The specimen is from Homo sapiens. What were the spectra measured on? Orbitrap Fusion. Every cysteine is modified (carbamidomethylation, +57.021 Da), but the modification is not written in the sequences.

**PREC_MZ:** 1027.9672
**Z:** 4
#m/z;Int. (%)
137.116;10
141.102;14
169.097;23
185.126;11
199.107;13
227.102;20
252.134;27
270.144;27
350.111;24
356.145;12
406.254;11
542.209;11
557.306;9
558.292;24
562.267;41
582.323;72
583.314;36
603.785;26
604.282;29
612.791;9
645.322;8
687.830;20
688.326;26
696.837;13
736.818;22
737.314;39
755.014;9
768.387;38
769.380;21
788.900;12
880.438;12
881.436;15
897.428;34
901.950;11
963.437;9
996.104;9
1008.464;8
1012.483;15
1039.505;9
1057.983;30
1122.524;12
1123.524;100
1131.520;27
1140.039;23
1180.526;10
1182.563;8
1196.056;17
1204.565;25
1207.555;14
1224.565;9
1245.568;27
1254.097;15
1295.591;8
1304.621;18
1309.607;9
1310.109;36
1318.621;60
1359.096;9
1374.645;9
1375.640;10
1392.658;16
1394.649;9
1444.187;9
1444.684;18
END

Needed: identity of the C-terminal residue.
R, arginine.

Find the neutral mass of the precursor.
Evaluating 4 × (m/z − 1.00728) gives 4107.840 Da.

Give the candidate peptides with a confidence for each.
R(+10)YVEPPEMIGPMR(+10)PEQFS(ph)DEVEPATPEEGEPATQR(+10) - 99%

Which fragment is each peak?
185.126 (y1) | 582.323 (y5) | 768.387 (y7) | 897.428 (y8) | 1123.524 (y10) | 562.267 (y10++) | 1224.565 (y11) | 612.791 (y11++) | 1295.591 (y12) | 1392.658 (y13) | 696.837 (y13++) | 558.292 (b4) | 881.436 (b7) | 1012.483 (b8) | 788.900 (b13++) | 901.950 (b15++) | 1039.505 (b17++) | 1180.526 (b19++) | 1359.096 (b22++) | 996.104 (b25+++) | 199.107 (y3-NH3++) | 1008.464 (y9-H2O) | 1207.555 (y11-NH3) | 603.785 (y11-H2O++) | 604.282 (y11-NH3++) | 1374.645 (y13-H2O) | 1375.640 (y13-NH3) | 687.830 (y13-H2O++) | 688.326 (y13-NH3++) | 1131.520 (b19-H3PO4++) | 1196.056 (b20-H3PO4++) | 1245.568 (b21-H3PO4++) | 1310.109 (b22-H3PO4++) | 1444.684 (b25-H3PO4++) | 141.102 (internal PA-CO) | 169.097 (internal PA) | 227.102 (internal EP) | 252.134 (internal PAT-H2O) | 270.144 (internal PAT) | 356.145 (internal PEE) | 542.209 (internal PEEGE) | 769.380 (y7 13C)

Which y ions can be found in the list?
y1, y5, y7, y8, y10, y11, y12 and y13.

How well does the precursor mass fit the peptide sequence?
+0.6 ppm, based on a calculated m/z of 1027.9666.

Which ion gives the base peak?
The peak at m/z 1123.524 is the ion y10, which here means the last 10 residues (PEEGEPATQR), charge 1+.

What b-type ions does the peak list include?
b4, b7, b8, b13, b15, b17, b19, b22 and b25.